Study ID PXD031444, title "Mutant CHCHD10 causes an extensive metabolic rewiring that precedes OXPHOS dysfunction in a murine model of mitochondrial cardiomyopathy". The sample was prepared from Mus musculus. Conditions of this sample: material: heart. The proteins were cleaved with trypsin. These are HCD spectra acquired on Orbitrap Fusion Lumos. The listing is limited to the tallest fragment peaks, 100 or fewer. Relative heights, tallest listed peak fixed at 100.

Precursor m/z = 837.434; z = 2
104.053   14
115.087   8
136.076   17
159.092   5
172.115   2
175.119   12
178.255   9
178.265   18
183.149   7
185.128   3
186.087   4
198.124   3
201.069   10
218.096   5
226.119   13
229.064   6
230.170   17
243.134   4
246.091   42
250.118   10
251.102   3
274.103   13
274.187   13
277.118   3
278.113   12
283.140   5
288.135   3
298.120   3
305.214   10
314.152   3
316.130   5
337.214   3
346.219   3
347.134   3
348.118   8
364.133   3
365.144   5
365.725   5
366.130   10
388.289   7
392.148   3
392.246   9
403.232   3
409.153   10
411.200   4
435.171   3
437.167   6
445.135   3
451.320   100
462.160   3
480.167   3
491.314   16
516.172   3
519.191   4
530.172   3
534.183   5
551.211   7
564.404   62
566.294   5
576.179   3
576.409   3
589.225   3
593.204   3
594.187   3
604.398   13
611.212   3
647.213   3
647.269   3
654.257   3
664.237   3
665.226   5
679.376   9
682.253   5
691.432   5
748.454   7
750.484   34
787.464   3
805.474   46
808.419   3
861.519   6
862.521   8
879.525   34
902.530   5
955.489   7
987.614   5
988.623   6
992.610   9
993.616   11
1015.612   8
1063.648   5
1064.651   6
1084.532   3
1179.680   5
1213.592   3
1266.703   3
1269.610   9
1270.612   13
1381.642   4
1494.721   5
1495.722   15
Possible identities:
1) MNYSDAIEWLK[+304.2071]: 0.99
Modifications: a TMTpro tag on K11 | Chemical formula: C70[13C]7H117N15[15N]2O22S | Calculated mass: 1672.8455 Da | Share of listed intensity explained: 52% | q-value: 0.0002 | Measured neutral mass: 1672.853 Da
What each peak is: y1 (451.320), y2 (564.404), b2 (246.091), y3 (750.484), y4 (879.525), imm(Y) (136.076), imm(M) (104.053), int. SDA (274.103), int. NY (278.113), cleaved tag (305.214), int. NY-CO (250.118), int. YSD (366.130), b3 (409.153), y5 (992.610), int. YSD-H2O (348.118), int. YSDA (437.167), y4-H2O (861.519), b2-NH3 (229.064), b6 (682.253), imm(W) (159.092), int. NYS (365.144), int. EW (316.130), a2 (218.096), y6 (1063.648), b6-NH3 (665.226), int. IE (243.134), b5-NH3 (594.187), b5-H2O (593.204), int. YS (251.102), int. NYS-H2O (347.134), b5 (611.212), int. EW-CO (288.135), int. AI (185.128), a6 (654.257), int. EW-H2O (298.120), b6-H2O (664.237)